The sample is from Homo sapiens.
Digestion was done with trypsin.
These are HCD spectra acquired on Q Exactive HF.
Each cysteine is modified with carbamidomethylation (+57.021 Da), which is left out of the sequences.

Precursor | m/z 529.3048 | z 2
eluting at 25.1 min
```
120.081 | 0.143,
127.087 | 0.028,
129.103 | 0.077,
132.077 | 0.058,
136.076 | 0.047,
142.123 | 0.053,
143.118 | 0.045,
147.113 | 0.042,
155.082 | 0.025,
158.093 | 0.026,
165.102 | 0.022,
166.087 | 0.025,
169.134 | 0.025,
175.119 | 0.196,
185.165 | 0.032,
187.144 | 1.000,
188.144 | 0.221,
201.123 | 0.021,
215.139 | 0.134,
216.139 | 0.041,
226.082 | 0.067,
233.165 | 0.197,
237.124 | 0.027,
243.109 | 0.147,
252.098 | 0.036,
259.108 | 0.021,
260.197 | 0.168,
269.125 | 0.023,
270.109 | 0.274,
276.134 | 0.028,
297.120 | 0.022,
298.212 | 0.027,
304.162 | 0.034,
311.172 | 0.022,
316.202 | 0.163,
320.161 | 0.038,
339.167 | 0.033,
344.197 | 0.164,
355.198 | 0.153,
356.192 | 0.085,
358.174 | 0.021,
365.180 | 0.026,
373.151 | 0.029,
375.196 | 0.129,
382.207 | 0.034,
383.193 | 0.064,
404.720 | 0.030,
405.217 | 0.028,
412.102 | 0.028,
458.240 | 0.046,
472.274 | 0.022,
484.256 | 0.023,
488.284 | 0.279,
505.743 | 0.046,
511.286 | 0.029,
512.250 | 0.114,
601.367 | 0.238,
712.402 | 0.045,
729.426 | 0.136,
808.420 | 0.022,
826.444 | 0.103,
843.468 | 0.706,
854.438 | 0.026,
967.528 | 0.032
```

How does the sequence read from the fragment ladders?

Precursor (2+) at m/z 529.3048: neutral mass 1056.595 Da.

Take water plus a proton (19.018) as the start and read the y series from the C-terminus:
y1 175.119: +156.101 = R
y2 304.162: +129.043 = E
y3 375.196: +71.034 = A
y4 488.284: +113.088 = L/I
y5 601.367: +113.083 = L/I
y6 729.426: +128.059 = Q
y7 843.468: +114.042 = N
Last y ion to MH+: 214.13 = possibly L/I + T

That gives <214.13>NQLLAER; these steps do not settle the rest. Leu and Ile weigh the same, so both are written L.

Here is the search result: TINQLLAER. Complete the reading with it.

Gap 214.13 -> TI (214.132)
Its calculated mass is 1056.593 Da, and the precursor gives 1056.595.

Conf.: 99%
Explained peaks:
158.093 → y1-NH3
175.119 → y1
187.144 → a2
215.139 → b2
243.109 → int(NQ)
298.212 → int(LLA)
304.162 → y2
311.172 → b3-H2O
356.192 → int(INQ)
358.174 → y3-NH3
375.196 → y3
488.284 → y4
601.367 → y5
712.402 → y6-NH3
729.426 → y6
826.444 → y7-NH3
843.468 → y7